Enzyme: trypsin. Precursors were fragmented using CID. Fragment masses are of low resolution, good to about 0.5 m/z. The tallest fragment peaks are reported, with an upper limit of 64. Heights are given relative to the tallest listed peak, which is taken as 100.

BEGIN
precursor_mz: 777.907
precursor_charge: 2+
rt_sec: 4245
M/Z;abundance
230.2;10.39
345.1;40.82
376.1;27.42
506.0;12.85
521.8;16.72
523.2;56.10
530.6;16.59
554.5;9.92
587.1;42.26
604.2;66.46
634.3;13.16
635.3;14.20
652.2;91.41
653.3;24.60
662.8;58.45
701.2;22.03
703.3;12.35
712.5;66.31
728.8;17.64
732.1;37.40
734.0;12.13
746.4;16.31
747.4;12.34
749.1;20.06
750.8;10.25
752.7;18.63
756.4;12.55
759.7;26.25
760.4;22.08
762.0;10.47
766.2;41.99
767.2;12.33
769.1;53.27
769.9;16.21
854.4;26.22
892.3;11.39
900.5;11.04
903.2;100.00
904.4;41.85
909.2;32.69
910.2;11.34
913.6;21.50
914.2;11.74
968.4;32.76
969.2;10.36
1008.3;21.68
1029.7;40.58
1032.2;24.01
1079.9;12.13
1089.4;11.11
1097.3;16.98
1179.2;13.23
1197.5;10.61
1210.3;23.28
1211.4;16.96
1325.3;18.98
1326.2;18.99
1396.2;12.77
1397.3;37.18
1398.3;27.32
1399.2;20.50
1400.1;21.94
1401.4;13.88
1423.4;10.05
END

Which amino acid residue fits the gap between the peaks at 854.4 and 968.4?
The residue matching the gap of 114.0 is asparagine (N), residue mass 114.0.

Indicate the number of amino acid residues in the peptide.
Number of residues: 9.

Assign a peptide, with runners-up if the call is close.
[TMT6plex]-DLENSDEFK[TMT6plex], firm

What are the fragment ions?
376.1: y1
523.2: y2
652.2: y3
854.4: y5
968.4: y6
1097.3: y7
1210.3: y8
345.1: b1
587.1: b3
701.2: b4
903.2: b6
634.3: y3-H2O
769.1: precursor-H2O 2+
653.3: y3 M+1
1211.4: y8 M+1

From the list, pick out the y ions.
y1, y2, y3, y5, y6, y7 and y8.

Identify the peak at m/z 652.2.
The peak at m/z 652.2 comes from y3, that is, the last 3 residues (EFK), charge 1+.

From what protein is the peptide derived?
BMP/retinoic acid-inducible neural-specific protein 1 (BRINP1, O60477, Homo sapiens), residues 303 to 311; it is shared, with other genes numbering 1.

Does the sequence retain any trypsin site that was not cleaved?
Zero missed sites.